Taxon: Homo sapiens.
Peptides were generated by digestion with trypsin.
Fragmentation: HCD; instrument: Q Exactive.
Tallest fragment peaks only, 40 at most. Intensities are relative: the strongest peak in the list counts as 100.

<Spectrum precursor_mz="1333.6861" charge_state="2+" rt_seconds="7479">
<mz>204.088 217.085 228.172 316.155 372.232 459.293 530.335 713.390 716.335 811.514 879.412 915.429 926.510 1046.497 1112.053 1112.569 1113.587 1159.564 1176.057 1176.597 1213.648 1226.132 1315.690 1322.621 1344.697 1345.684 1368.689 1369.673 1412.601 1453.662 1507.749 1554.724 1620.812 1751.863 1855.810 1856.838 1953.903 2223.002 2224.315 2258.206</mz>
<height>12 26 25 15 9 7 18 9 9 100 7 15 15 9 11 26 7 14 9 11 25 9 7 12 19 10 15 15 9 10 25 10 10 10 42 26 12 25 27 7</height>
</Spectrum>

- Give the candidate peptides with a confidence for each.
  1) SEVKPTASDMLYMTWDPALAQIAK 0.99

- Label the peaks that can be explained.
  217.085 b2 | 228.172 int(VK) | 316.155 b3 | 459.293 y4 | 530.335 y5 | 713.390 b7 | 811.514 y8 | 915.429 b9 | 1046.497 b10 | 1112.053 y20^2+ | 1159.564 b11 | 1213.648 y11 | 1322.621 b12 | 1344.697 y12 | 1453.662 b13 | 1507.749 y13 | 1554.724 b14 | 1751.863 y15 | 1855.810 b16

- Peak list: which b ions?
  b2, b3, b7, b9, b10, b11, b12, b13, b14 and b16.